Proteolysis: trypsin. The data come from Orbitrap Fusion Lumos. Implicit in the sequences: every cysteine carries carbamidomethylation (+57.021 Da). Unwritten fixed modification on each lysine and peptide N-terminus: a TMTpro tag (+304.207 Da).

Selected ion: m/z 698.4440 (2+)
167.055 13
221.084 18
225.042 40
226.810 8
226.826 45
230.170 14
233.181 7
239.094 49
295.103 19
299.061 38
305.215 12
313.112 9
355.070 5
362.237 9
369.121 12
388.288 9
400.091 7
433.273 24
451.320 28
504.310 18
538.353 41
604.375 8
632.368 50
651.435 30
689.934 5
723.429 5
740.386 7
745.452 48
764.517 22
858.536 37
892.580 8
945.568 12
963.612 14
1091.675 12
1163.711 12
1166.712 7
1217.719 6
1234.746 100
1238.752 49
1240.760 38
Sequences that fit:
1. GAAQLLSK	99%
Formula: C50[13C]14H112N12[15N]4O17 | Calculated mass: 1394.8742 Da | Mass error: -0.6 ppm | Share of listed intensity explained: 41% | Bonds covered: 7 of 7 | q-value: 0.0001 | Order not shown by the fragments: none
Assigned peaks: 451.320: y(1), 538.353: y(2), 651.435: y(3), 764.517: y(4), 892.580: y(5), 963.612: y(6), 362.237: b(1), 433.273: b(2), 504.310: b(3), 632.368: b(4), 745.452: b(5), 858.536: b(6), 945.568: b(7), 604.375: a(4), 689.934: p-NH3++, 305.215: cleaved tag